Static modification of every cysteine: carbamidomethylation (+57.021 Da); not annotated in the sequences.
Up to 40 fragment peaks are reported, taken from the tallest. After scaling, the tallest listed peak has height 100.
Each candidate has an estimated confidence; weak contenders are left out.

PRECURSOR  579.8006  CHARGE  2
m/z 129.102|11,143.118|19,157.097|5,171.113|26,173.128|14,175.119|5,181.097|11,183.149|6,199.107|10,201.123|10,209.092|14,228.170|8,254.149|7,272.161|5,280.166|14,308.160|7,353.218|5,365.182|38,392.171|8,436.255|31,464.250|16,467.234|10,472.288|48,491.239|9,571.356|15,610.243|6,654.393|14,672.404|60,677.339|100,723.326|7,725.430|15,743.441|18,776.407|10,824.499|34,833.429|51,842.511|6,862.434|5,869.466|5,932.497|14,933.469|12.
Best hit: EPVGVVSVCGR
Est. probability: 99%
Alternatives: none found
Calculated monoisotopic mass: 1157.5863 Da | Bonds covered: 7 of 10 | Measured neutral mass: 1157.587 Da | Residues whose order the peaks leave open: E1-P2, V6-S7, C9-G10
Ions assigned: 175.119 is y1; 392.171 is y3; 491.239 is y4; 677.339 is y6; 776.407 is y7; 833.429 is y8; 932.497 is y9; 209.092 is b2-H2O; 308.160 is b3-H2O; 365.182 is b4-H2O; 464.250 is b5-H2O; 199.107 is a2; 254.149 is int(PVG); 353.218 is int(PVGV)

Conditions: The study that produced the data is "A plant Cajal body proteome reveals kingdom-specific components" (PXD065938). Sampled organism(s): Nicotiana benthamiana. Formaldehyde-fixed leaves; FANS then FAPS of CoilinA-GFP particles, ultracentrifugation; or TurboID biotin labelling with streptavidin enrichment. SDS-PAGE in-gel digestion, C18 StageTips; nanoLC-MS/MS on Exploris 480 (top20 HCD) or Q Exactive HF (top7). Sample conditions: material: leaf nuclear fractions and isolated Cajal bodies; extract: fluorescence-activated sorted nuclei and particles, crosslink reversed; method: label-free, Orbitrap Exploris 480, top20 HCD; pooled peak list. Enzyme used for proteolysis: trypsin. Fragment peaks have been charge-reduced to 1+ wherever their charge could be determined.